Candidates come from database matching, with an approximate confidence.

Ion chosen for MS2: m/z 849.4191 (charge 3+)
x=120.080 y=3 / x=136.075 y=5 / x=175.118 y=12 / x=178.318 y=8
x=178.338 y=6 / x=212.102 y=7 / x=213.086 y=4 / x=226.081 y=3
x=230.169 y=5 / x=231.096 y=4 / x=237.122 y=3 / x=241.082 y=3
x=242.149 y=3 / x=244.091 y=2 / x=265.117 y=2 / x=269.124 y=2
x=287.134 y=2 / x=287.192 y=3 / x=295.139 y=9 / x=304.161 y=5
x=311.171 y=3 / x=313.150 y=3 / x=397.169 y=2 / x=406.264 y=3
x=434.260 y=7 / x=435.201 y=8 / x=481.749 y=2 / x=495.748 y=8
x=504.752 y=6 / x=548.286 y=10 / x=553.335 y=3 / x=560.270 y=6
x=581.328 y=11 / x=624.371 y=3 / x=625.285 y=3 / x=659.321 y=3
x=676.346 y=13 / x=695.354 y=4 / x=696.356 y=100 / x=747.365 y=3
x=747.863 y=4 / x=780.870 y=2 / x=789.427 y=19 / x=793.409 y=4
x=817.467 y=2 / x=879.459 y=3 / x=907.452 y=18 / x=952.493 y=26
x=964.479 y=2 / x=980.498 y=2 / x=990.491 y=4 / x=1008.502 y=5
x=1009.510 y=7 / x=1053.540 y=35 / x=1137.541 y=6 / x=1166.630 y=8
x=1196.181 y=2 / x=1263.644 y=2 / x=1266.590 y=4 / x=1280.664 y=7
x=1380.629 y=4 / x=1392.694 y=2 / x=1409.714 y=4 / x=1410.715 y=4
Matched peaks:
696.356 → b4
1053.540 → y8
952.493 → y7
789.427 → y6
907.452 → b6
676.346 → y5
175.118 → y1
581.328 → b3
548.286 → y4
295.139 → internal-PNT-H2O
435.201 → y3
1166.630 → y9
434.260 → b2
1280.664 → y10
212.102 → internal-PN
1009.510 → b7 M+1
1137.541 → b8
230.169 → tag ion
1008.502 → b7
304.161 → y2
136.075 → Y immonium
1410.715 → y11 M+1
793.409 → b5
990.491 → b7-H2O
1266.590 → b9
1409.714 → y11
1380.629 → b10
213.086 → internal-DP
231.096 → internal-TE
659.321 → y5-NH3
237.122 → internal-TY-CO
120.080 → F immonium
879.459 → a6
287.192 → b1
406.264 → a2
313.150 → internal-PNT
226.081 → internal-EN-H2O
242.149 → internal-LQ
553.335 → a3
265.117 → internal-TY
1263.644 → y10-NH3
287.134 → y2-NH3
980.498 → a7
1392.694 → y11-NH3
244.091 → internal-EN
Top hit: (tmt)-GFFDPNTEENLTYLQLMER
Assignment confidence: firm, 99%
Other contenders: -
PTMs: a TMT 6/10/11-plex tag on the N-terminus
Elemental formula: C111[13C]4H173N26[15N]O36S
Precursor error: -0.3 ppm
Explained intensity: 85%
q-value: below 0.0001
From protein: Plectin (PLEC, Q15149)
Protein positions: 4226-4244
Precursor neutral mass: 2545.235 Da
Order not fixed by the main ion series: none

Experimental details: The material is from Homo sapiens. Recorded for this sample: material: cultured cells. The digesting enzyme was trypsin. Fragment spectra were generated by HCD and measured on Orbitrap Fusion Lumos.